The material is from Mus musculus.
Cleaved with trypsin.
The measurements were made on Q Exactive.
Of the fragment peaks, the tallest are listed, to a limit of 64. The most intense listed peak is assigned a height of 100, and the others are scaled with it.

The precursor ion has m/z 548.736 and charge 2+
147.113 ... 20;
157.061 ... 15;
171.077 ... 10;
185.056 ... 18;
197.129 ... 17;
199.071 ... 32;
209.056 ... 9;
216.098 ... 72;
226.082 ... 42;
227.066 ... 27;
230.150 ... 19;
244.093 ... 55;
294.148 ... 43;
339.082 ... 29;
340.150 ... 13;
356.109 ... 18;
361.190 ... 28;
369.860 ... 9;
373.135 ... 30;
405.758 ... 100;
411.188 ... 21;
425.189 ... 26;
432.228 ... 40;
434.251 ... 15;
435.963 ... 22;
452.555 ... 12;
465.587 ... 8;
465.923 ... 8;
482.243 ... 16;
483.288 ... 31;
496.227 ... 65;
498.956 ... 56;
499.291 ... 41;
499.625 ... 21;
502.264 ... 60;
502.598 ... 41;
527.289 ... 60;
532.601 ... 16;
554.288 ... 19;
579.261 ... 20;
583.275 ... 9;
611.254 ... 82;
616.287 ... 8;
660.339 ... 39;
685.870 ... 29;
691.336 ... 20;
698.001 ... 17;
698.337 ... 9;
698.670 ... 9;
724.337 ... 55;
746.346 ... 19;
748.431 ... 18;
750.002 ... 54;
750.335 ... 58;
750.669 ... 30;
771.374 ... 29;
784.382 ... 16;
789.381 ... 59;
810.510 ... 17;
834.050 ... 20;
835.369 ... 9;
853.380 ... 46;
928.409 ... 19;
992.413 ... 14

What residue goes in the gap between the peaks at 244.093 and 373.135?
Gap: 129.042 | Match: glutamate (E) | Residue mass: 129.043

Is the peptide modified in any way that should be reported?
Yes, as follows: oxidation on M8.

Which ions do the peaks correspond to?
y1 +K at 147.113 | y2 +M(ox) at 294.148 | y3 +M at 425.189 | y4 +A at 496.227 | y5 +D at 611.254 | y6 +L at 724.337 | y7 +E at 853.380 | b2 +NE at 244.093 | b3 +E at 373.135 | y2-CH4SO at 230.150 | y3-CH4SO at 361.190 | y4-CH4SO at 432.228 | y6-CH4SO at 660.339 | y7-CH4SO at 789.381 | y7-H2O at 835.369 | b2-H2O at 226.082 | b2-NH3 at 227.066 | b3-NH3 at 356.109 | a2 at 216.098

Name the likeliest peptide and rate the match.
NEELDAMM(ox)K, 95%